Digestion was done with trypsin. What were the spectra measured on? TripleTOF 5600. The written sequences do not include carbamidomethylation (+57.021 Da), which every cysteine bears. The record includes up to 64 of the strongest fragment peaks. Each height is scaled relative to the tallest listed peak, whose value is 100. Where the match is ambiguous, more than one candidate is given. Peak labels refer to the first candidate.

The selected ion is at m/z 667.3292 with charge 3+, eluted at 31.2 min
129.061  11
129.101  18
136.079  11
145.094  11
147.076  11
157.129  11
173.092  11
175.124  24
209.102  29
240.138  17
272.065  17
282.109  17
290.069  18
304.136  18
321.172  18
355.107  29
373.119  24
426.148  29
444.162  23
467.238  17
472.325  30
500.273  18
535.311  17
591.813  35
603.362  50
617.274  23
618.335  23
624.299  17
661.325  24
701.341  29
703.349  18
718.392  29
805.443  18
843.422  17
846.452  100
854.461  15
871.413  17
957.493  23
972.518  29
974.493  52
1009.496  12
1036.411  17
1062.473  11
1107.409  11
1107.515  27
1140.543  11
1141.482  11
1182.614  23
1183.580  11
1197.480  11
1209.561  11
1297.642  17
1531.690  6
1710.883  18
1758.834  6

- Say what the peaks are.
  472.33 y4, 603.36 y5 +M, 718.39 y6 +D, 846.45 y7 +Q, 974.49 y8 +Q, 1182.61 y10 +AH, 591.81 y10++, 1297.64 y11 +D, 805.44 y14++ +ALK, 1710.88 y15 +T, 703.35 b6, 957.49 y8-NH3, 272.07 b2-H2O, 373.12 b3-H2O, 444.16 b4-H2O, 871.41 b8-H2O, 661.33 p-H2O+++, 173.09 internal TA

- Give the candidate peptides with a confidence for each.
  ECTALKDAHQQDMIALR
Estimated confidence: very strong
Also possible: none found

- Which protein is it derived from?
  Keratin, type I cytoskeletal 47 kDa-like (LOC109084359, A0A9Q9ZTI9), residues 264 to 280 (not unique: other genes encoding it, 7).

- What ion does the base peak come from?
  The ion y7 gives the peak at m/z 846.452; it corresponds to the last 7 residues (QDMIALR), charge 1+.

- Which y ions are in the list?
  y4, y5, y6, y7, y8, y10, y11, y14 and y15.